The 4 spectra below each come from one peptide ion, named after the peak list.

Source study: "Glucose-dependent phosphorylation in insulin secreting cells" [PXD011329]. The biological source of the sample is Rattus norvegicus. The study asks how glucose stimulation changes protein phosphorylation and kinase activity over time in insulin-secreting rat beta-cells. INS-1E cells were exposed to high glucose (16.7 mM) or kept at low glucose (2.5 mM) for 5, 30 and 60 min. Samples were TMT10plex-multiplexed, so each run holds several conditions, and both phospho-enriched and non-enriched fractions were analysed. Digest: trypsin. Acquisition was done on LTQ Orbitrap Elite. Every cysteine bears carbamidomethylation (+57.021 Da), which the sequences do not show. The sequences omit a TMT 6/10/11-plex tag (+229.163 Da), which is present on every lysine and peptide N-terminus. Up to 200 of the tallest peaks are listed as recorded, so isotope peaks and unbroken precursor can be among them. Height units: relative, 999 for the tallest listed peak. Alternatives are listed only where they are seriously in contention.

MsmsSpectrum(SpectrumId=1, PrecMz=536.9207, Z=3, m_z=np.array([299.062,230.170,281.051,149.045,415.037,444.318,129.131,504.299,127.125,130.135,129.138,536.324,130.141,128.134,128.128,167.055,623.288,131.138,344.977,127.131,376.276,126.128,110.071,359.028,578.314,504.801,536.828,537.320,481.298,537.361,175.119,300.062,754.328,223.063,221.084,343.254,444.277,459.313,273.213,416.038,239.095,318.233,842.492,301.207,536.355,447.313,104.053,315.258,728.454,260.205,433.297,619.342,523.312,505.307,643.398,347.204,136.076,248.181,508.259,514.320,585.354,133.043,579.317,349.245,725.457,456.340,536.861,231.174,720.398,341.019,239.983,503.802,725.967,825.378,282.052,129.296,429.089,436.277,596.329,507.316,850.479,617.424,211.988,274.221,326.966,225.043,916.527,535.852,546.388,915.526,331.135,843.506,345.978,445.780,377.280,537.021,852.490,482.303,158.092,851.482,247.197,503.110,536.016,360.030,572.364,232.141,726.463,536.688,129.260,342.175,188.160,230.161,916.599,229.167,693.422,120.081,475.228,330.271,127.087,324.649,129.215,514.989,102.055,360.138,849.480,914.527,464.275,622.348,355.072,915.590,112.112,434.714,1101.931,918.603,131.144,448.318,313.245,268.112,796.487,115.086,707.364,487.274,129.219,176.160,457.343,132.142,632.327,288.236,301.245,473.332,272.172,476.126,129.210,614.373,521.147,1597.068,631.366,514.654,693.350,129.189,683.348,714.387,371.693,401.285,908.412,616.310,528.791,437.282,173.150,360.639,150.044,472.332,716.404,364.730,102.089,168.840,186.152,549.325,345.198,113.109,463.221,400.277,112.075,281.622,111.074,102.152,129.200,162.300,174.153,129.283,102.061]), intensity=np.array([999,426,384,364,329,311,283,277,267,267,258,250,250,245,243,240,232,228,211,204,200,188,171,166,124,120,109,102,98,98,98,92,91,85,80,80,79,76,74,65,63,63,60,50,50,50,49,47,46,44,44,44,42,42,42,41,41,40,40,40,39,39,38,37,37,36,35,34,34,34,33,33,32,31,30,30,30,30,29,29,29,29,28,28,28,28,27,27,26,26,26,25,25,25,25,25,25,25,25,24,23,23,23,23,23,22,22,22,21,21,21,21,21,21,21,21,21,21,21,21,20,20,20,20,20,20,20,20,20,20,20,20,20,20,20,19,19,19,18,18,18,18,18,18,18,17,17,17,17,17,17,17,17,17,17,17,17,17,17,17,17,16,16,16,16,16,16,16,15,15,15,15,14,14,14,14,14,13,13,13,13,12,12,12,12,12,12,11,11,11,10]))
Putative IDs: {"YDDMATCM(+15.99)K": 0.90}
Chemical formula: C61[13C]8H111N13[15N]2O22S3
Theoretical neutral mass: 1607.7399 Da
Order not shown by the fragments: Y1-D2, A5-T6
Annotated peaks: 230.170 is tag ion; 129.131 is tag reporter; 127.125 is tag reporter; 130.135 is tag reporter; 129.138 is tag reporter; 130.141 is tag reporter; 128.134 is tag reporter; 128.128 is tag reporter; 623.288 is b3; 131.138 is tag reporter; 127.131 is tag reporter; 376.276 is y1; 126.128 is tag reporter; 754.328 is b4; 459.313 is y2-CH4SO; 104.053 is imm M; 619.342 is y3-CH4SO; 523.312 is y2; 136.076 is imm Y; 508.259 is b2; 133.043 is imm C(cam); 231.174 is tag ion isotope; 377.280 is y1 isotope; 342.175 is y3(2+); 131.144 is tag reporter; 132.142 is tag reporter isotope; 683.348 is y3

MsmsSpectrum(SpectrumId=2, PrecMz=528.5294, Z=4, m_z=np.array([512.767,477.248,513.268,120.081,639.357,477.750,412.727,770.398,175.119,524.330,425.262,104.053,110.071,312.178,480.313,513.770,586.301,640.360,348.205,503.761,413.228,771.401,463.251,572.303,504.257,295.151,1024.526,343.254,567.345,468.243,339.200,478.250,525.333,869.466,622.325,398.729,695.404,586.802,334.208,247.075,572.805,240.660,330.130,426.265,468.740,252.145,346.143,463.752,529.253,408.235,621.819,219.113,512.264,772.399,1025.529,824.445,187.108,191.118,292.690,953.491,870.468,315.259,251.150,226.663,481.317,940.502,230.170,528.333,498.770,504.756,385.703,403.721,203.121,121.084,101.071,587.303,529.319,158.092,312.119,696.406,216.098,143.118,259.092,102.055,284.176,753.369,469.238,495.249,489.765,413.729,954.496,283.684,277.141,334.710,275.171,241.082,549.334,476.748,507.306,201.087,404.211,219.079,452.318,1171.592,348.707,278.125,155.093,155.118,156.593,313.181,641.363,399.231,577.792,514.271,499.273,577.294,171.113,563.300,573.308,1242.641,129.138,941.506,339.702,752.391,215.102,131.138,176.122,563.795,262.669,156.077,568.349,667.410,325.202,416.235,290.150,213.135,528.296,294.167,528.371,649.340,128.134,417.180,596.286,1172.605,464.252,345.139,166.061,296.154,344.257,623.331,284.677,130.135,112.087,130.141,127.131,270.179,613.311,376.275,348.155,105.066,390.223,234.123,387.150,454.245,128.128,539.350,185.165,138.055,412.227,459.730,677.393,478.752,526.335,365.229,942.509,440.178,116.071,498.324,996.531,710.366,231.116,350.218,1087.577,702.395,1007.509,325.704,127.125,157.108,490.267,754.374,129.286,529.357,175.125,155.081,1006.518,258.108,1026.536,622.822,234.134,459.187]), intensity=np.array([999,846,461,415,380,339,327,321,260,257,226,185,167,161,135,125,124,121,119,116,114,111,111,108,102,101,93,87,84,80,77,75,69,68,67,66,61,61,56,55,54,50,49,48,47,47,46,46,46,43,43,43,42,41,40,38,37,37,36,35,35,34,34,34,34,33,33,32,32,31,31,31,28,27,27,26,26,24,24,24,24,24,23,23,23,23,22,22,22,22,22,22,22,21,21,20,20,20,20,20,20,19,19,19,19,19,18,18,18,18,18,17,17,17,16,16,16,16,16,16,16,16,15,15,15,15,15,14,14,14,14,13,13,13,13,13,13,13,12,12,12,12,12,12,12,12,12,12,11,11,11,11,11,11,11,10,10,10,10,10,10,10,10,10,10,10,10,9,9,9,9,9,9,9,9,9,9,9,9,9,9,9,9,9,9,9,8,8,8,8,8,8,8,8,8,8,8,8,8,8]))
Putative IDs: {"IHSQEEAFAVMDVLHR": 0.99}
Chemical formula: C90[13C]4H148N25[15N]O27S
Theoretical neutral mass: 2110.0832 Da
Order not shown by the fragments: none
Annotated peaks: 512.767 is b7(2+); 477.248 is b6(2+); 513.268 is b7(2+) isotope; 120.081 is imm F; 639.357 is y5; 477.750 is b6(2+) isotope; 412.727 is b5(2+); 770.398 is y6; 175.119 is y1; 524.330 is y4; 425.262 is y3; 104.053 is imm M; 110.071 is imm H; 312.178 is y2; 480.313 is b2; 513.770 is b7(2+) 2nd isotope; 586.301 is b8(2+); 640.360 is y5 isotope; 348.205 is b4(2+); 503.761 is b7-H2O(2+); 413.228 is b5(2+) isotope; 771.401 is y6 isotope; 504.257 is b7-NH3(2+); 295.151 is y2-NH3; 1024.526 is b7; 343.254 is b1; 567.345 is b3; 468.243 is b6-H2O(2+); 339.200 is b4-H2O(2+); 478.250 is b6(2+) 2nd isotope; 525.333 is y4 isotope; 869.466 is y7; 622.325 is y5-NH3; 695.404 is b4; 586.802 is b8(2+) isotope; 247.075 is int. MD; 240.660 is b2(2+); 330.130 is int. EEA; 426.265 is y3 isotope; 468.740 is b6-H2O(2+) isotope; 346.143 is int. VMD; 408.235 is y3-NH3; 621.819 is b9(2+); 219.113 is int. AF; 772.399 is y6 2nd isotope; 1025.529 is b7 isotope; 824.445 is b5; 187.108 is int. DV-CO; 191.118 is int. AF-CO; 953.491 is b6; 870.468 is y7 isotope; 315.259 is a1; 251.150 is int. LH; 481.317 is b2 isotope; 940.502 is y8; 230.170 is tag ion; 504.756 is b7-NH3(2+) isotope; 385.703 is y6(2+); 403.721 is b5-H2O(2+); 203.121 is int. VM-CO; 121.084 is imm F isotope; 101.071 is imm Q; 587.303 is b8(2+) 2nd isotope; 158.092 is y1-NH3; 312.119 is int. EEA-H2O; 696.406 is b4 isotope; 216.098 is int. SQ; 143.118 is int. AV-CO; 259.092 is int. EE; 102.055 is imm E; 284.176 is b3(2+); 753.369 is y6-NH3; 469.238 is b6-H2O(2+) 2nd isotope; 413.729 is b5(2+) 2nd isotope; 954.496 is b6 isotope; 275.171 is b3-H2O(2+); 241.082 is int. EE-H2O; 549.334 is b3-H2O; 507.306 is y4-NH3; 201.087 is int. EA; 404.211 is b5-NH3(2+); 219.079 is int. MD-CO; 452.318 is a2; 1171.592 is b8; 348.707 is b4(2+) isotope; 156.593 is y2(2+); 313.181 is y2 isotope; 641.363 is y5 2nd isotope; 577.792 is b8-NH3(2+); 514.271 is b7(2+) 3rd isotope; 577.294 is b8-H2O(2+); 171.113 is int. AV; 1242.641 is b9; 129.138 is tag reporter; 941.506 is y8 isotope; 339.702 is b4-H2O(2+) isotope; 752.391 is y6-H2O; 215.102 is int. DV; 131.138 is tag reporter; 176.122 is y1 isotope; 262.669 is y4(2+); 568.349 is b3 isotope; 667.410 is a4; 290.150 is int. AFA; 213.135 is y3(2+); 294.167 is y2-H2O; 128.134 is tag reporter; 417.180 is int. AVMD; 345.139 is int. SQE; 296.154 is y2-NH3 isotope; 344.257 is b1 isotope; 623.331 is y5-NH3 isotope; 284.677 is b3(2+) isotope; 130.135 is tag reporter; 112.087 is imm R-NH3; 130.141 is tag reporter; 127.131 is tag reporter; 613.311 is b9-NH3(2+); 348.155 is int. EAF; 387.150 is int. QEE; 128.128 is tag reporter; 539.350 is a3; 677.393 is b4-H2O; 478.752 is b6(2+) 3rd isotope; 526.335 is y4 2nd isotope; 942.509 is y8 2nd isotope; 996.531 is a7; 231.116 is int. VM; 350.218 is int. VLH; 1087.577 is y9; 1007.509 is b7-NH3; 127.125 is tag reporter; 157.108 is y1-H2O; 754.374 is y6-NH3 isotope; 1006.518 is b7-H2O; 258.108 is int. QE; 1026.536 is b7 2nd isotope

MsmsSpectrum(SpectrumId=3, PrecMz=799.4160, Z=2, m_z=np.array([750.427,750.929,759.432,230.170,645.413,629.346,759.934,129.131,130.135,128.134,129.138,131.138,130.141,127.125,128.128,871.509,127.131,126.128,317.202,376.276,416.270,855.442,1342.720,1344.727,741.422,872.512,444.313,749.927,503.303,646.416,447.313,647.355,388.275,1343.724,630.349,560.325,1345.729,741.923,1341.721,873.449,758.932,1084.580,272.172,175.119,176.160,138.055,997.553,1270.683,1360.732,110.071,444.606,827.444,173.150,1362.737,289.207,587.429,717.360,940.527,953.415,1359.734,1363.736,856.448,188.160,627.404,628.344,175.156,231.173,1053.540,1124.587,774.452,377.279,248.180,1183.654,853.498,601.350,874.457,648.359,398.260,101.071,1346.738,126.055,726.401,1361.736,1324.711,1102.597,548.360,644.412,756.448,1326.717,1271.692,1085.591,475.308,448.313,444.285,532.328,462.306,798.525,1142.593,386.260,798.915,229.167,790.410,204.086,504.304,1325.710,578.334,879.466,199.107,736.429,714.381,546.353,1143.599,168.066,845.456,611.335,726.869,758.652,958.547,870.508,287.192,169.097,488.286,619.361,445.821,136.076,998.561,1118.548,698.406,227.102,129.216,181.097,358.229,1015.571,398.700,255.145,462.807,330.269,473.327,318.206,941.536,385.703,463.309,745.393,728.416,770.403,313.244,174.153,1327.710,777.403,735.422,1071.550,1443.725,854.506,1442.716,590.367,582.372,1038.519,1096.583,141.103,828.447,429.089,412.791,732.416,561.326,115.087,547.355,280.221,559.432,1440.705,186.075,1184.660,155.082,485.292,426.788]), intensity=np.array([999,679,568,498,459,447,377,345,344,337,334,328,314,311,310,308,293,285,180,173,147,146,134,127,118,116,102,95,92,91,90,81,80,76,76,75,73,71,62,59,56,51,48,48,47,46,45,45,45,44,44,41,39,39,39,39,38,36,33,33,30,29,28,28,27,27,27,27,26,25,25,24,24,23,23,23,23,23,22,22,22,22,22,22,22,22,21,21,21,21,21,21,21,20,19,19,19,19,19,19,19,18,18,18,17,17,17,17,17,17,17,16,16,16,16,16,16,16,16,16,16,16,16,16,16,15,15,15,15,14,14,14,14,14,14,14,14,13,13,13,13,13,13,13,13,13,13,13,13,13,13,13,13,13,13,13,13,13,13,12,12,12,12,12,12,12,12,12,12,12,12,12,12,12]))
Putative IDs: {"SVSGS(+79.97)PEPTAK": 0.99}
Chemical formula: C60[13C]8H115N14[15N]2O25P
Theoretical neutral mass: 1596.8166 Da
Protein match: Serine and arginine repetitive matrix 1 (Srrm1, F7FND9)
Protein positions: 769-779
Protein's organism: Rattus norvegicus
Order not shown by the fragments: none
Annotated peaks: 750.427 is precursor-H3PO4(2+); 750.929 is precursor-H3PO4(2+) isotope; 230.170 is tag ion; 645.413 is y4; 629.346 is b5-H3PO4; 129.131 is tag reporter; 130.135 is tag reporter; 128.134 is tag reporter; 129.138 is tag reporter; 131.138 is tag reporter; 130.141 is tag reporter; 127.125 is tag reporter; 128.128 is tag reporter; 871.509 is y6; 127.131 is tag reporter; 126.128 is tag reporter; 317.202 is b1; 376.276 is y1; 416.270 is b2; 855.442 is b7-H3PO4; 872.512 is y6 isotope; 503.303 is b3; 646.416 is y4 isotope; 447.313 is y2; 388.275 is a2; 630.349 is b5-H3PO4 isotope; 560.325 is b4; 1084.580 is y9-H3PO4; 997.553 is y8-H3PO4; 289.207 is a1; 940.527 is y7-H3PO4; 953.415 is b7; 856.448 is b7-H3PO4 isotope; 627.404 is y4-H2O; 231.173 is tag ion isotope; 1053.540 is b9-H3PO4; 1124.587 is b10-H3PO4; 774.452 is y5; 377.279 is y1 isotope; 1183.654 is y10-H3PO4; 853.498 is y6-H2O; 398.260 is b2-H2O; 726.401 is b6-H3PO4; 548.360 is y3; 756.448 is y5-H2O; 1085.591 is y9-H3PO4 isotope; 475.308 is a3; 448.313 is y2 isotope; 532.328 is a4; 790.410 is precursor-H2O(2+); 504.304 is b3 isotope; 199.107 is int. PT; 998.561 is y8-H3PO4 isotope; 227.102 is int. PE; 181.097 is int. PT-H2O; 318.206 is b1 isotope; 941.536 is y7-H3PO4 isotope; 854.506 is y6-H2O isotope; 561.326 is b4 isotope; 1184.660 is y10-H3PO4 isotope; 485.292 is b3-H2O

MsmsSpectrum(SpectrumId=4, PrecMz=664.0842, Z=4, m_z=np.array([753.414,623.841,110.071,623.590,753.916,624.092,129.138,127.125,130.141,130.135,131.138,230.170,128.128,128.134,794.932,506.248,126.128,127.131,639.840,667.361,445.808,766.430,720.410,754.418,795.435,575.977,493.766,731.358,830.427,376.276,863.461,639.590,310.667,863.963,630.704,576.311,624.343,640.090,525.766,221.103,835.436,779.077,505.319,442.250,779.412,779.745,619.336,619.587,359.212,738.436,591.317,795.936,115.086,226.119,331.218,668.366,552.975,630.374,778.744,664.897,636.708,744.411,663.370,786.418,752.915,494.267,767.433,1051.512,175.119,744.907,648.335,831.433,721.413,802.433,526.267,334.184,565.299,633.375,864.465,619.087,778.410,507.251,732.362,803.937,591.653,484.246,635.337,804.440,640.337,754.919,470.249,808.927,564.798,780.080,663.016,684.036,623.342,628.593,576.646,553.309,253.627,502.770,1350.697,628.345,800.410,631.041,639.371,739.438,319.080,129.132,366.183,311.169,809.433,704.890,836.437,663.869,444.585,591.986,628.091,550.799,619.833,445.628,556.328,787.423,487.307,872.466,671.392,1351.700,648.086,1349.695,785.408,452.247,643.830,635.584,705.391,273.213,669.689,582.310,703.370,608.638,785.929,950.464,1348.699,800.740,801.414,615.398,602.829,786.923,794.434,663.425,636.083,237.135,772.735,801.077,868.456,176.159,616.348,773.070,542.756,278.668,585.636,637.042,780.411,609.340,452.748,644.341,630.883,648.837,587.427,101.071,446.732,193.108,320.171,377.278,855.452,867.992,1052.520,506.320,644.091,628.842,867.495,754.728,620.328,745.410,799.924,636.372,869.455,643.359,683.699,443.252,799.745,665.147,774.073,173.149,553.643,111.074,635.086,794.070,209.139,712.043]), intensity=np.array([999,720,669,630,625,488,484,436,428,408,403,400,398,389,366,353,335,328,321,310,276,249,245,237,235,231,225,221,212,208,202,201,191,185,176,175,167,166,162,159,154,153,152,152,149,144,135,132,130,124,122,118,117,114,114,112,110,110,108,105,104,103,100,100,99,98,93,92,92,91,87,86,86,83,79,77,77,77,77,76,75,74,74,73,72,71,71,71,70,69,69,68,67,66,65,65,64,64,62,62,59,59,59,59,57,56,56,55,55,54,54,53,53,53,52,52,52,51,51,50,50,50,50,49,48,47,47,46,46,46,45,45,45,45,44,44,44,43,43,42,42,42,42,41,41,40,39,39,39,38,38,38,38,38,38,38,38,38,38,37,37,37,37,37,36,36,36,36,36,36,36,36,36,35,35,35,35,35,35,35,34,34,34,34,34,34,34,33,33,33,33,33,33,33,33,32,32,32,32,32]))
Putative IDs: {"EM(+15.99)PQVHT(+79.97)PKTDDSQEK": 0.99}
Chemical formula: C101[13C]12H185N25[15N]3O40PS
Theoretical neutral mass: 2652.3075 Da
Order not shown by the fragments: P3-Q4
Annotated peaks: 753.414 is y9(2+); 110.071 is imm H; 753.916 is y9(2+) isotope; 129.138 is tag reporter; 127.125 is tag reporter; 130.141 is tag reporter; 130.135 is tag reporter; 131.138 is tag reporter; 230.170 is tag ion; 128.128 is tag reporter; 128.134 is tag reporter; 794.932 is y10-H3PO4(2+); 506.248 is b2; 126.128 is tag reporter; 127.131 is tag reporter; 639.840 is precursor-H3PO4(4+) isotope; 667.361 is b4-CH4SO; 766.430 is b5-CH4SO; 720.410 is y4; 754.418 is y9(2+) 2nd isotope; 795.435 is y10-H3PO4(2+) isotope; 731.358 is b4; 830.427 is b5; 376.276 is y1; 863.461 is y11-H3PO4(2+); 639.590 is precursor-H3PO4(4+); 863.963 is y11-H3PO4(2+) isotope; 640.090 is precursor-H3PO4(4+) 2nd isotope; 525.766 is b7-H3PO4(2+); 835.436 is y5; 505.319 is y2; 442.250 is b2-CH4SO; 359.212 is b1; 795.936 is y10-H3PO4(2+) 2nd isotope; 331.218 is a1; 668.366 is b4-CH4SO isotope; 744.411 is y9-H2O(2+); 786.418 is int. PKTDD; 752.915 is b9-H3PO4(2+); 767.433 is b5-CH4SO isotope; 1051.512 is y7; 744.907 is y9-H2O(2+) isotope; 648.335 is precursor-CH4SO(4+) isotope; 831.433 is b5 isotope; 721.413 is y4 isotope; 802.433 is a5; 526.267 is b7-H3PO4(2+) isotope; 633.375 is y3; 864.465 is y11-H3PO4(2+) 2nd isotope; 507.251 is b2 isotope; 732.362 is b4 isotope; 484.246 is b6(2+); 640.337 is precursor-H3PO4(4+) 3rd isotope; 754.919 is y9(2+) 3rd isotope; 129.132 is tag reporter; 704.890 is y8(2+); 836.437 is y5 isotope; 787.423 is int. PKTDD isotope; 487.307 is y2-H2O; 671.392 is int. PKTD; 648.086 is precursor-CH4SO(4+); 705.391 is y8(2+) isotope; 703.370 is a4; 608.638 is y11(3+); 950.464 is y6; 616.348 is y3-NH3; 101.071 is imm Q; 377.278 is y1 isotope; 1052.520 is y7 isotope; 506.320 is y2 isotope; 745.410 is y9-H2O(2+) 2nd isotope; 443.252 is b2-CH4SO isotope; 111.074 is imm H isotope